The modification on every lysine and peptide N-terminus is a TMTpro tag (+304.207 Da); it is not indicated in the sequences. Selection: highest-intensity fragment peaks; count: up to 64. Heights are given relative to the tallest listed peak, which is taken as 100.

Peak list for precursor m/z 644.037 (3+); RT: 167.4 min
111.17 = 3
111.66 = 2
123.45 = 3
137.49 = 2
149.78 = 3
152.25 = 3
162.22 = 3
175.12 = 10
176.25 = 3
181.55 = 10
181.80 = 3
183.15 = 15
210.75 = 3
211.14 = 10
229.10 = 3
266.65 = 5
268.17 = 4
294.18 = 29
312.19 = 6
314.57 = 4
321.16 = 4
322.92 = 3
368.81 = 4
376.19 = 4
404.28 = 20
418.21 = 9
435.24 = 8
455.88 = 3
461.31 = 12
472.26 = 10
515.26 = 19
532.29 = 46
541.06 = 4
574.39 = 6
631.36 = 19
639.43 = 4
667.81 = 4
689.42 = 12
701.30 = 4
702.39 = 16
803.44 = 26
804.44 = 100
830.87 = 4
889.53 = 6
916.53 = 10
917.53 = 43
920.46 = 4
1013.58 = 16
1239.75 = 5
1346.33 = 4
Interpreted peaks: 175.12 (y1 +R), 435.24 (y3 +PY), 532.29 (y4 +P), 266.65 (y4(2+)), 631.36 (y5 +V), 702.39 (y6 +A), 803.44 (y7 +T), 916.53 (y8 +L), 1013.58 (y9 +P), 404.28 (b1 +V), 461.31 (b2 +G), 574.39 (b3 +L), 689.42 (b4 +D), 804.44 (b5 +D), 917.53 (b6 +L), 321.16 (y2-17), 418.21 (y3-17), 515.26 (y4-17), 889.53 (a6), 183.15 (int(LP-28)), 211.14 (int(LP)), 268.17 (int(AVP)), 294.18 (int(VPP)), 312.19 (int(PLT))
Peptide call: VGLDDLPLTAVPPYR (confidence 99%)
Mods: only the fixed ones
Calculated monoisotopic mass: 1929.0896 Da
Bonds covered: 13 of 14
Protein match: Tetratricopeptide repeat protein 7B (Ttc7b, E9Q6P5)
Residues: 123-137
Organism: Mus musculus
Observed mass: 1929.089 Da
Residues the ladder does not order: P13-Y14

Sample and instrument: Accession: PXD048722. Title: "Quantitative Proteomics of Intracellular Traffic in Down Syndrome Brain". Sample: Mus musculus. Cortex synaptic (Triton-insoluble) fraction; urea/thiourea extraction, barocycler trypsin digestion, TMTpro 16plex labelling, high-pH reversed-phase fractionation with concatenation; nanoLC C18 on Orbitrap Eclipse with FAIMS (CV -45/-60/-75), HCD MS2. Sample details: strain: Ts65Dn x B6C3F1 offspring; material: cerebral cortex synaptic fraction; extract: Triton-insoluble synaptic fraction. The protease here was trypsin.